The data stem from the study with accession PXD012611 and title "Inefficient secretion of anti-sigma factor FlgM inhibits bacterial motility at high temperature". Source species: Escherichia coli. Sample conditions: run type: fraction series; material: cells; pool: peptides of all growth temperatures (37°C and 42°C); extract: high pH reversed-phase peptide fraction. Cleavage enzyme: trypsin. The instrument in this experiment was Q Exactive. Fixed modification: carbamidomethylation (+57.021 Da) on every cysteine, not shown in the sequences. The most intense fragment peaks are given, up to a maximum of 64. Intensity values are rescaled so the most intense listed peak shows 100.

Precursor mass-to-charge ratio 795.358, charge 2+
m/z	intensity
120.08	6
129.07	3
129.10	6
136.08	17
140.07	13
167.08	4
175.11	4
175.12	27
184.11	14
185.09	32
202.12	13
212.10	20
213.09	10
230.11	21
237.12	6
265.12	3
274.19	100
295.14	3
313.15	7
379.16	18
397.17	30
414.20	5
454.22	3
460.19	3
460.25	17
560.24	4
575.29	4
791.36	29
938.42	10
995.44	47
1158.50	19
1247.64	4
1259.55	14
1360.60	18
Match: QTTTYGFSEDADVR
Match probability: 99%
Formula: C67H100N18O27; Share of listed intensity explained: 73%; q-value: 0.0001; From protein: UDP-N-acetylmuramate--L-alanine ligase (murC, P65471); Position in protein: 246-259; Protein's organism: Escherichia coli; Neutral mass: 1588.701 Da; Residues the ladder does not order: Q1-T2, S8-D10, A11-D12
Identified fragments:
120.08	6	immonium F
129.07	3	unknown
129.10	6	unknown
136.08	17	immonium Y
140.07	13	unknown
167.08	4	unknown
175.11	4	unknown
175.12	27	y1
184.11	14	unknown
185.09	32	unknown
202.12	13	a2
212.10	20	b2-18
213.09	10	b2-17
230.11	21	b2
237.12	6	int. TY-28
265.12	3	int. TY
274.19	100	y2
295.14	3	unknown
313.15	7	b3-18
379.16	18	unknown
397.17	30	unknown
414.20	5	b4-18
454.22	3	unknown
460.19	3	unknown
460.25	17	y4
560.24	4	unknown
575.29	4	unknown
791.36	29	y7
938.42	10	y8
995.44	47	y9
1158.50	19	y10
1247.64	4	unknown
1259.55	14	y11
1360.60	18	y12